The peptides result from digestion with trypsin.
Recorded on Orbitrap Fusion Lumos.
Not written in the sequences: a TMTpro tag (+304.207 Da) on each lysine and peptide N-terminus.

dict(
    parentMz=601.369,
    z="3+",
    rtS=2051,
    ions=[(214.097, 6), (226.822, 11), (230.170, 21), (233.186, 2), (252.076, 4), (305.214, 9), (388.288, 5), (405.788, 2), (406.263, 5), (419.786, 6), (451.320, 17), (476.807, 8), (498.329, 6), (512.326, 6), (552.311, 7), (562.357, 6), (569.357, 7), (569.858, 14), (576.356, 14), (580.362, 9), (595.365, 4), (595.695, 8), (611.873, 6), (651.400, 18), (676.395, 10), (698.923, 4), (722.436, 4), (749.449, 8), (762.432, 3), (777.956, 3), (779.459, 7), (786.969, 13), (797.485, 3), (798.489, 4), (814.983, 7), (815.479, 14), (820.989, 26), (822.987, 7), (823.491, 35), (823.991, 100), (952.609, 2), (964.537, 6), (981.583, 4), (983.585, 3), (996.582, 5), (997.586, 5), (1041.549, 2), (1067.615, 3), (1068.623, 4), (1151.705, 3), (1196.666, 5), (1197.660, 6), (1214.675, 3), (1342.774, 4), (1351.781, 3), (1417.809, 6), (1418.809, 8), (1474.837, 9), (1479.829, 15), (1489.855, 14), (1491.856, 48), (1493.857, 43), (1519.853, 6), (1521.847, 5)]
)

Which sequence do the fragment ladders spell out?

Precursor m/z 601.369, charge 3+, neutral mass 1801.085 Da.

y series, C-terminal end first, starting from the mass of water plus a proton (19.018):
y1 451.320: +432.302 = K(+304.21)
y2 580.362: +129.042 = E
y3 651.400: +71.038 = A
y4 779.459: +128.059 = Q
y6 964.537: +185.078 = possibly A + N, or G + Q
Mass difference, last y ion to MH+: 837.56 = possibly K(+304.21) + T, after taking off the terminal +304.21

Here is the b series, read from the N-terminus and starting from a proton (1.007):
b1 406.263: +405.256 = T with the terminal +304.21
b3 952.609: +546.346 = possibly K(+304.21) + N
b5 1151.705: +199.096 = possibly A + Q
b7 1351.781: +200.076 = possibly A + E, or C + P
Step from the final b ion to the whole peptide (MH+ - H2O): 432.30 = K(+304.21)

Between the cleavages of b 406.263 and y 964.537, by the precursor mass: 432.30 = K(+304.21)
Between the cleavages of b 952.609 and y 964.537, by the precursor mass: 114.05 = N
Between the cleavages of b 952.609 and y 779.459, by the precursor mass: 71.03 = A

TKNAQAEK, calculated mass 1801.088 Da, is the peptide that was matched.

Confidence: firm, 99%
Assigned peaks: 305.214 [whole tag], 406.263 [b_1], 419.786 [b_2 2+], 451.320 [y_1], 476.807 [b_3 2+], 512.326 [b_4 2+], 562.357 [y_2-H2O], 576.356 [b_5 2+], 580.362 [y_2], 595.365 [precursor-H2O 3+], 595.695 [precursor-NH3 3+], 611.873 [b_6 2+], 651.400 [y_3], 676.395 [b_7 2+], 698.923 [y_7 2+], 762.432 [y_4-NH3], 779.459 [y_4], 952.609 [b_3], 964.537 [y_6], 1151.705 [b_5], 1351.781 [b_7]